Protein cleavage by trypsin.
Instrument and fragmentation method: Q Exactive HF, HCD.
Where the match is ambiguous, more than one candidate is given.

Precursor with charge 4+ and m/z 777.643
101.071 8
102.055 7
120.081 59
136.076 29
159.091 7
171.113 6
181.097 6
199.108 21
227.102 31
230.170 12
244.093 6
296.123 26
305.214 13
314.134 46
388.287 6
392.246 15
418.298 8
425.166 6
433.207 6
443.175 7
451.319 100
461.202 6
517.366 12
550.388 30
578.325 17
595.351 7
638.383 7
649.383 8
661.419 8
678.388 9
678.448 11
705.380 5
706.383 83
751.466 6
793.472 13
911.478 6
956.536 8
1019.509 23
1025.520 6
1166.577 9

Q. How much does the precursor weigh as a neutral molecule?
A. Result 3106.543 Da; calc: (m/z − 1.00728) × 4.

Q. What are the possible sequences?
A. [TMTpro]-SWQPTDFLPEPESEGFYDQVK[TMTpro] [0.99]

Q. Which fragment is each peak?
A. y1 = 451.319; y2 = 550.388; y3 = 678.448; y4 = 793.472; y5 = 956.536; b1 = 392.246; b2 = 578.325; b3 = 706.383; b6 = 1019.509; b7 = 1166.577; y3-NH3 = 661.419; a3 = 678.388; PT-CO internal = 171.113; PT-H2O internal = 181.097; PT internal = 199.108; PE internal = 227.102; DQ internal = 244.093; PTD-H2O internal = 296.123; PTD internal = 314.134; EPES internal = 443.175; PTDF internal = 461.202; imm Q = 101.071; imm E = 102.055; imm F = 120.081; imm Y = 136.076; imm W = 159.091; whole tag = 305.214

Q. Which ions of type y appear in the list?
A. y1, y2, y3, y4 and y5.